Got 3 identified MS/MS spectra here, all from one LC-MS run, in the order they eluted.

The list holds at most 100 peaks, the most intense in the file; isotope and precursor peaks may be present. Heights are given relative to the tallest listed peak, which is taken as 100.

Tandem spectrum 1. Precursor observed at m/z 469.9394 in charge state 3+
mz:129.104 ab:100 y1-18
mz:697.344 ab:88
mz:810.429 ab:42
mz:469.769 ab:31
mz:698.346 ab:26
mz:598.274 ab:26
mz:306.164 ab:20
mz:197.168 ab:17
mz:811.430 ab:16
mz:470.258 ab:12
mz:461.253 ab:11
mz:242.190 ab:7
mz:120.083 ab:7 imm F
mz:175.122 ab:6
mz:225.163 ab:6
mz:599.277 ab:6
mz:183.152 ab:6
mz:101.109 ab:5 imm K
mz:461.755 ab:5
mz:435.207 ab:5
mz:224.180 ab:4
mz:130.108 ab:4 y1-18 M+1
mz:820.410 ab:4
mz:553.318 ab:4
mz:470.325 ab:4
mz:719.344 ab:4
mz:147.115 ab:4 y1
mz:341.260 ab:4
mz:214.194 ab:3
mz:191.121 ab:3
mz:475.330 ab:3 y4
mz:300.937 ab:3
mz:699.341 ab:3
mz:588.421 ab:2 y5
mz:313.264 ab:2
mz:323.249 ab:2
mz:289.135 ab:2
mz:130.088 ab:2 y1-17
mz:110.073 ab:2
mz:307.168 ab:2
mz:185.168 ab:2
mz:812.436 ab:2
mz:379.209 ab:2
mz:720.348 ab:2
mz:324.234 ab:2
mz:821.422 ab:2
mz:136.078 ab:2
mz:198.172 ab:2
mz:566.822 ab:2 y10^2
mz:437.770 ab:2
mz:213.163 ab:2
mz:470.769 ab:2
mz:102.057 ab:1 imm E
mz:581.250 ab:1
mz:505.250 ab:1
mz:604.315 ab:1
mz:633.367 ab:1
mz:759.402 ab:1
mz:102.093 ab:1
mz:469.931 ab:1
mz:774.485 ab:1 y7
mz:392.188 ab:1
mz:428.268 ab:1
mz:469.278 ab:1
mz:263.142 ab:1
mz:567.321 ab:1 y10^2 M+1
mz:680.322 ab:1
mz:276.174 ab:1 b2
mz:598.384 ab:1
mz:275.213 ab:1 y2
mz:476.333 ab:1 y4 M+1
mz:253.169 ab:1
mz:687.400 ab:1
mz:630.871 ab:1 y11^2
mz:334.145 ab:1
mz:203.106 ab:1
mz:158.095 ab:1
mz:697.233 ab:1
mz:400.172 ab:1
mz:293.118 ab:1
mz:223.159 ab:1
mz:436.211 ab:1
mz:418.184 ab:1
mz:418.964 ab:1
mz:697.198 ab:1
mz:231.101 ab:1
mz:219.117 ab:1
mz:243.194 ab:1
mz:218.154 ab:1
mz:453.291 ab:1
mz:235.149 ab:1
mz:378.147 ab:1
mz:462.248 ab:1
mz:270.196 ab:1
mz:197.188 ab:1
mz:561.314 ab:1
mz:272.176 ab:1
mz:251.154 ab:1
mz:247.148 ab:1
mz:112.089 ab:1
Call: FKTEQGELSLKK
Confidence: 90%
Likely co-fragmented peptide: KIVYEMR (2+, m/z 469.77): 175.12 is y1, 242.19 is b2, 306.16 is y2, 341.26 is b3, 435.21 is y3, 598.27 is y4, 633.37 is b5, 697.34 is y5, 810.43 is y6

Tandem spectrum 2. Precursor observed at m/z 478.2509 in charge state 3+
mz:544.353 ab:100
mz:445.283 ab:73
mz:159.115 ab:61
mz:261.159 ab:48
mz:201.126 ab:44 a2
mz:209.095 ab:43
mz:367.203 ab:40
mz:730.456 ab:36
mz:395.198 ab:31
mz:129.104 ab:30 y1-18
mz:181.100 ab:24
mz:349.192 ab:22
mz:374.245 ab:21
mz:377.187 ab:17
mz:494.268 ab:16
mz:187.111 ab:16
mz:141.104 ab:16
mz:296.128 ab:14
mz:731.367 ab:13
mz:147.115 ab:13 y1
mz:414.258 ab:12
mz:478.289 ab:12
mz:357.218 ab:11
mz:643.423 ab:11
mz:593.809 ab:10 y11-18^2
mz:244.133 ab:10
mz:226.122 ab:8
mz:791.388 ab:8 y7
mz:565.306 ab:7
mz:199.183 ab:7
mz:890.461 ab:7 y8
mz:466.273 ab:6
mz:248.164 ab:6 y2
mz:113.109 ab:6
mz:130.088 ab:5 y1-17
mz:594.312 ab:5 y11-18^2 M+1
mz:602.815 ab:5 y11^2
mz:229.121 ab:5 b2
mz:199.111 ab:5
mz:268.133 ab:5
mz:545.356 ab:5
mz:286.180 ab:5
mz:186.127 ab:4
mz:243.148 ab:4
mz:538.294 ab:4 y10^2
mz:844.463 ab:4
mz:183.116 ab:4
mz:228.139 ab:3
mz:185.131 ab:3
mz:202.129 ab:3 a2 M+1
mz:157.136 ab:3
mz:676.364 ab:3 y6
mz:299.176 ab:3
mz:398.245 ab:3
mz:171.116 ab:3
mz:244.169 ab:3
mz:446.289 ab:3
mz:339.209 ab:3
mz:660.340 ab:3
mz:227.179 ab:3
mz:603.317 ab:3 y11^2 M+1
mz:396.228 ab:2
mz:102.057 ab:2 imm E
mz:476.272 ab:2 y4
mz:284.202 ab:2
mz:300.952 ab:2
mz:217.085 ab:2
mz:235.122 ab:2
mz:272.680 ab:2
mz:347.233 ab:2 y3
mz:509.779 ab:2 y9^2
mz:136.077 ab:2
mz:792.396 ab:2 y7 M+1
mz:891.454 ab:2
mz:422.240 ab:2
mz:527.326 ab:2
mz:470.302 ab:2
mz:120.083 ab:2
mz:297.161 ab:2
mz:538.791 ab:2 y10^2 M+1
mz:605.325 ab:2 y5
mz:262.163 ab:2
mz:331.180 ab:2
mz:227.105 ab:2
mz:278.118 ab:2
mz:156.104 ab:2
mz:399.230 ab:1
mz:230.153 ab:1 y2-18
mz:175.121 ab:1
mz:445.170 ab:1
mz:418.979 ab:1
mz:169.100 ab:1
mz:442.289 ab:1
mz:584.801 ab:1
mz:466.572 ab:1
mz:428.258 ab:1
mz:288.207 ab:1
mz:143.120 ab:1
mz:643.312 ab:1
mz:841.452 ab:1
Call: DLEGKVDAEEVTK
Confidence: 90%

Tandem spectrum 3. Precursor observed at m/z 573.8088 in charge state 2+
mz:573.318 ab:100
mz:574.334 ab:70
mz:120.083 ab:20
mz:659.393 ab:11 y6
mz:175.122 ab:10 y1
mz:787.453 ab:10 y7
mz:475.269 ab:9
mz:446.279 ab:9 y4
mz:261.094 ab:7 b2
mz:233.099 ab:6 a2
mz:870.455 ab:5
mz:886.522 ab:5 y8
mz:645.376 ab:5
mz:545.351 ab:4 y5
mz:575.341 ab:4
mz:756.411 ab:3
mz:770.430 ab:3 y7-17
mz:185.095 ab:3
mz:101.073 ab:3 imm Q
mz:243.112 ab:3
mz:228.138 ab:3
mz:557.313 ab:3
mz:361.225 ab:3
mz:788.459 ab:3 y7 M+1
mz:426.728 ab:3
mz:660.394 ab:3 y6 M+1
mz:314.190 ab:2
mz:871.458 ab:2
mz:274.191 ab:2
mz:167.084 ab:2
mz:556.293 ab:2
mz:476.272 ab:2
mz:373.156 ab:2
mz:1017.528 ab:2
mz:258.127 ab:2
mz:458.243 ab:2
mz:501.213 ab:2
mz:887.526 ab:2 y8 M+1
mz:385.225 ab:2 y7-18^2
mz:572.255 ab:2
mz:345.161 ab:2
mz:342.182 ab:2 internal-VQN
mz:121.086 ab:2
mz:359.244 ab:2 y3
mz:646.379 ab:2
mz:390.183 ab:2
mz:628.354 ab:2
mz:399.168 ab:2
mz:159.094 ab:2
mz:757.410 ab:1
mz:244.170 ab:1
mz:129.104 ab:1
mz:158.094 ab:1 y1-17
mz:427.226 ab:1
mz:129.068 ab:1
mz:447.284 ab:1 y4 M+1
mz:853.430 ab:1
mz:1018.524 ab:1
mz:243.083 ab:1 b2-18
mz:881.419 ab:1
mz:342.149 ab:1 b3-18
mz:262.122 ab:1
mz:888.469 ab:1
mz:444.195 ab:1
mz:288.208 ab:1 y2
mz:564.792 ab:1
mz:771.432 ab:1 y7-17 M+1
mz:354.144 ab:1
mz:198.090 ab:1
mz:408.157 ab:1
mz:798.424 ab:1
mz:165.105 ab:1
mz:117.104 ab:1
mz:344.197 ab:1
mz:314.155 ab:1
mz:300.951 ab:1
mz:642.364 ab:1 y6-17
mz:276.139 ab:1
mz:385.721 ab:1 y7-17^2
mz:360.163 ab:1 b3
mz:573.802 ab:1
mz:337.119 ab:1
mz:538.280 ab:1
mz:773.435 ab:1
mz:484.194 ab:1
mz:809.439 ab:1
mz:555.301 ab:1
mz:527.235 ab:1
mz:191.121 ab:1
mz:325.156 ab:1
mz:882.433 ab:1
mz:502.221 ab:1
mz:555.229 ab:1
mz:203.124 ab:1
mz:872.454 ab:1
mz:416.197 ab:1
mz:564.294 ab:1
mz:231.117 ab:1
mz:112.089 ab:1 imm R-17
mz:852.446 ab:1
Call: EMVQNVSAIR
Confidence: 99%

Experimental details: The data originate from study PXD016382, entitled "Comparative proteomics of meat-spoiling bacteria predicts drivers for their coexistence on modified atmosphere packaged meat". Sample details: material: bacterial cells; medium: meat simulation medium; time: exponential growth phase. Proteolysis: trypsin. Mass spectrometer: Q Exactive HF-X. Fragmentation method: HCD.